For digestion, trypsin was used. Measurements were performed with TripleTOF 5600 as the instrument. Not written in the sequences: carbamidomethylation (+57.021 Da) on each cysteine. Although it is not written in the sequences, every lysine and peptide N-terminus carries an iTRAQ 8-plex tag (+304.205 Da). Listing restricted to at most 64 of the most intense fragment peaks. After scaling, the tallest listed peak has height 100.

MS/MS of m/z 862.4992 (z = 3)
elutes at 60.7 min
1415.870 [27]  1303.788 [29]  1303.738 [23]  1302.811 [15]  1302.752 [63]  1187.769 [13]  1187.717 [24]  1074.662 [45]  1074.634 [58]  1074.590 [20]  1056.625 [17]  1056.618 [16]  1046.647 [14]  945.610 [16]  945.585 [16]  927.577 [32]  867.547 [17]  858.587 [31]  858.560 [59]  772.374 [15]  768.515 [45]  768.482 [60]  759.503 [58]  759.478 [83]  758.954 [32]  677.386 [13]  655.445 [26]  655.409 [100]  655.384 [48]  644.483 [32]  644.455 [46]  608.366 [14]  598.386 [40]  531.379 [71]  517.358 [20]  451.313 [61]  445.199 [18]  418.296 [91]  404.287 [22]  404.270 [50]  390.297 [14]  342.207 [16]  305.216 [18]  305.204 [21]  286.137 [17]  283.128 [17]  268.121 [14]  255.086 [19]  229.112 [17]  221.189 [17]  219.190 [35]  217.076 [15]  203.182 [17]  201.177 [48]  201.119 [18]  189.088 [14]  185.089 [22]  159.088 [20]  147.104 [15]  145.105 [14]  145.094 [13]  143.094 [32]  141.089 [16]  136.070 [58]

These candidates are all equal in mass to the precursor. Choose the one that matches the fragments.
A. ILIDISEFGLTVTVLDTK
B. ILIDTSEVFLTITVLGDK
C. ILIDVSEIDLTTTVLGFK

C fits best.

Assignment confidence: secure
Peak assignments: 451.313 [y1]; 598.386 [y2]; 655.409 [y3]; 768.482 [y4]; 867.547 [y5]; 418.296 [b1]; 531.379 [b2]; 644.455 [b3]; 759.503 [b4]; 858.560 [b5]; 945.585 [b6]; 1074.634 [b7]; 1187.717 [b8]; 1302.752 [b9]; 927.577 [b6-H2O]; 1056.625 [b7-H2O]; 390.297 [a1]